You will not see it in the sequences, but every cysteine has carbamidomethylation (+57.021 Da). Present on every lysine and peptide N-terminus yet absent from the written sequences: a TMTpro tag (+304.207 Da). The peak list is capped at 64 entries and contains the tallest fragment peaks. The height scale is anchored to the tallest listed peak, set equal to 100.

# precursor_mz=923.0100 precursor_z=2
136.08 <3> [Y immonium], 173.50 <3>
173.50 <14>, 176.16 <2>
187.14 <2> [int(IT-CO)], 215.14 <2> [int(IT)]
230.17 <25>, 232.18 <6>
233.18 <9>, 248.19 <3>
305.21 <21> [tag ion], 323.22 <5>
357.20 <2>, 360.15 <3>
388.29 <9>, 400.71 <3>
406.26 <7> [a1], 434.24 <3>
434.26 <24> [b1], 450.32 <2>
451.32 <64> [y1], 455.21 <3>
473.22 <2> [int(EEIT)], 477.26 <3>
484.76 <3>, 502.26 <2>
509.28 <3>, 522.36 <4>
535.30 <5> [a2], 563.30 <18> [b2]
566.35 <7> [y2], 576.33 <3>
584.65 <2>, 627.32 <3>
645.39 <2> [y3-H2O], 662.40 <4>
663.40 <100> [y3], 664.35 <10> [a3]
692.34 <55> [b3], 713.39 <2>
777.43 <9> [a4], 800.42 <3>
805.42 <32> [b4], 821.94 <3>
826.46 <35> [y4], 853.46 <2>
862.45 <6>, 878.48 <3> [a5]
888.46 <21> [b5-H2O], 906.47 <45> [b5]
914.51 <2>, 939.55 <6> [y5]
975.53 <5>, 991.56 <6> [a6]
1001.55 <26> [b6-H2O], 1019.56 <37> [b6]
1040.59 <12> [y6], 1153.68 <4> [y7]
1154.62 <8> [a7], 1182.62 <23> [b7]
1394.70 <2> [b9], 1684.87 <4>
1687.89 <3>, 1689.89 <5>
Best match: EEEITLYPDK
Probability: 99%
PTMs: only the fixed ones
Theoretical neutral mass: 1844.0064 Da
Backbone bonds with an ion: 9 of 9
Protein match: Ubiquitin carboxyl-terminal hydrolase 7 (Usp7, Q4VSI4)
Location: 906-915
Species: Rattus norvegicus
Order taken from the database: none

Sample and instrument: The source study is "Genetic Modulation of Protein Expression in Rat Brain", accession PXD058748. The biological source of the sample is Rattus norvegicus. Sample conditions: material: whole brain. Protein digestion was performed with trypsin. Fragmentation by HCD; spectra measured on Orbitrap Fusion.